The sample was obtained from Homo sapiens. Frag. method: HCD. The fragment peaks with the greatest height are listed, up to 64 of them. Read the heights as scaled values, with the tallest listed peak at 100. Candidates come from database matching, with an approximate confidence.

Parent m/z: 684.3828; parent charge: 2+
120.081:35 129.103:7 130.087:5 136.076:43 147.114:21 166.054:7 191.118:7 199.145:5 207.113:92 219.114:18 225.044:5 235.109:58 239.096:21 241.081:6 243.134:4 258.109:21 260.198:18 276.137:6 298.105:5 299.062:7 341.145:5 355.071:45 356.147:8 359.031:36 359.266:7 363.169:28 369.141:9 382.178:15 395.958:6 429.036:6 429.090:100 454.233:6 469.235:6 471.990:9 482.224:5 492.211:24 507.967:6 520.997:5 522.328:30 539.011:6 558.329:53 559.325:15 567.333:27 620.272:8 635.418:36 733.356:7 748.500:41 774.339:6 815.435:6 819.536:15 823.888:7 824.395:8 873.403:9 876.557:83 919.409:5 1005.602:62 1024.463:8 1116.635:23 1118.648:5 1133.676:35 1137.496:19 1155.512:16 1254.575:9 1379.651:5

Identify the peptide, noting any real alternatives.
  SFQEGAIIYVIK | very strong

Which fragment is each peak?
- 120.081: imm F
- 129.103: y1-H2O
- 130.087: y1-NH3
- 136.076: imm Y
- 147.114: y1
- 207.113: a2
- 235.109: b2
- 258.109: int QE
- 260.198: y2
- 276.137: int FQ
- 359.266: y3
- 363.169: b3
- 492.211: b4
- 522.328: y4
- 558.329: y10-H2O(2+)
- 567.333: y10(2+)
- 620.272: b6
- 635.418: y5
- 733.356: b7
- 748.500: y6
- 819.536: y7
- 876.557: y8
- 1005.602: y9
- 1116.635: y10-NH3

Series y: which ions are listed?
y1, y2, y3, y4, y5, y6, y7, y8, y9 and y10.

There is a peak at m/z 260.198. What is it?
Identity of m/z 260.198: y2 - the last 2 residues (IK), charge 1+.

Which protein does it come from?
Abl interactor 2 (ABI2, Q9NYB9), residues 471 to 482.

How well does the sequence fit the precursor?
Theory gives m/z 684.3821; the error is then +1.0 ppm.